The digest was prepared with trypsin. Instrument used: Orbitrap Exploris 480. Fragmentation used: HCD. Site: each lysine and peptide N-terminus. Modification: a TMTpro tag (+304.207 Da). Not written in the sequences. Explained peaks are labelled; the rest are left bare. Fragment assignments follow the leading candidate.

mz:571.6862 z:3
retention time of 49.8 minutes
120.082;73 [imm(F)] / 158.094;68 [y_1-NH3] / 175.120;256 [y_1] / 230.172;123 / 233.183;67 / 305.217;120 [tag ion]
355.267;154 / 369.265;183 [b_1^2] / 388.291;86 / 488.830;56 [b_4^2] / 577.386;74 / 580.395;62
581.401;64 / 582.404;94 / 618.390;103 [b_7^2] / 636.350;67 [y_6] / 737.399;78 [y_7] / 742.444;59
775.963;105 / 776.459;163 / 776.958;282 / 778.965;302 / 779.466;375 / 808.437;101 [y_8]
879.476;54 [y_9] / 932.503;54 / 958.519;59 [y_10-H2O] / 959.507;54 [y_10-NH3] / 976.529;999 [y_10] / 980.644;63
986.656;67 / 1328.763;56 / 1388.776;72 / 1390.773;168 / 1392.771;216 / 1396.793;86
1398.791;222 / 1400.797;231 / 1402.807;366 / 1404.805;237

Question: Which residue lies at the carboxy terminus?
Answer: Arginine, written R.

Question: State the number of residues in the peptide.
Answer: Peptide length = 11 residues.

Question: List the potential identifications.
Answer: KPAATGTFGVR
Confidence: almost certain
Lower-ranked matches: none

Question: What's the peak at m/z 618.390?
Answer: The peak at m/z 618.390 comes from b_7^2, that is, the first 7 residues (KPAATGT), charge 2+.